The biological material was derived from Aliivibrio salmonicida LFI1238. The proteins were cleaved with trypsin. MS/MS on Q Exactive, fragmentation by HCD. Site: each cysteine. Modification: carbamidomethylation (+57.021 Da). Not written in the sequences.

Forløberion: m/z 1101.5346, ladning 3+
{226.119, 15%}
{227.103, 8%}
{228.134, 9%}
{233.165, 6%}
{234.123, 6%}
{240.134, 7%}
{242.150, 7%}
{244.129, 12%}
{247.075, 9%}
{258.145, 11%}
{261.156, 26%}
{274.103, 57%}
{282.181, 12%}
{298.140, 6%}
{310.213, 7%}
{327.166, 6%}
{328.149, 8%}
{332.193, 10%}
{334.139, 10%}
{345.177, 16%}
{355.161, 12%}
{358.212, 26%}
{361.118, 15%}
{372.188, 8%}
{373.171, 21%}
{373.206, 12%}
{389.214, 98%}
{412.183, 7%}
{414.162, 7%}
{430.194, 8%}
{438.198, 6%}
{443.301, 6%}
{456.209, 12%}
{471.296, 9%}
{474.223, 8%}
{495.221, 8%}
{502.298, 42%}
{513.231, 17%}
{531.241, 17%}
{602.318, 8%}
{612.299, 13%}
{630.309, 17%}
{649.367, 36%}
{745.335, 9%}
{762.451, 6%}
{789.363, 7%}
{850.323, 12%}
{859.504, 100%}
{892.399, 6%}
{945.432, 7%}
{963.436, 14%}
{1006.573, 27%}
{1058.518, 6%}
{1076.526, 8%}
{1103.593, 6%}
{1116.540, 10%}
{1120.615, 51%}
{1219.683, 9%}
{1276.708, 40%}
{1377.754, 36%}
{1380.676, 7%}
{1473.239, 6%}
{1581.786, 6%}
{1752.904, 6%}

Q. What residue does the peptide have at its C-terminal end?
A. That is lysine (K).

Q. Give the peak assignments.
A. 261.156 = y2 | 332.193 = y3 | 389.214 = y4 | 502.298 = y5 | 649.367 = y6 | 762.451 = y7 | 859.504 = y8 | 1006.573 = y9 | 1120.615 = y10 | 1219.683 = y11 | 1276.708 = y12 | 1377.754 = y13 | 274.103 = b3 | 373.171 = b4 | 474.223 = b5 | 531.241 = b6 | 630.309 = b7 | 745.335 = b8 | 892.399 = b9 | 963.436 = b10 | 1076.526 = b11 | 244.129 = y2-17 | 372.188 = y4-17 | 1103.593 = y10-17 | 355.161 = b4-18 | 456.209 = b5-18 | 513.231 = b6-18 | 612.299 = b7-18 | 945.432 = b10-18 | 1058.518 = b11-18 | 345.177 = a4 | 602.318 = a7 | 228.134 = NL internal | 240.134 = VTG-18 internal | 242.150 = ALG internal | 258.145 = VTG internal | 334.139 = DFA internal | 358.212 = FPL internal | 430.194 = SDNL internal | 471.296 = PLFI internal

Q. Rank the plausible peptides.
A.
- TGDVTGVDFALGM(+15.99)SESDNLTGVNFPLFIGANK, 99%

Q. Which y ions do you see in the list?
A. y2, y3, y4, y5, y6, y7, y8, y9, y10, y11, y12 and y13.

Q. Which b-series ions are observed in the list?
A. b3, b4, b5, b6, b7, b8, b9, b10 and b11.

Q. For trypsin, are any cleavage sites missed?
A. Zero missed sites.

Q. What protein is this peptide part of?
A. Exported protein (VSAL_I2450, B6EK80), residues 59 to 90.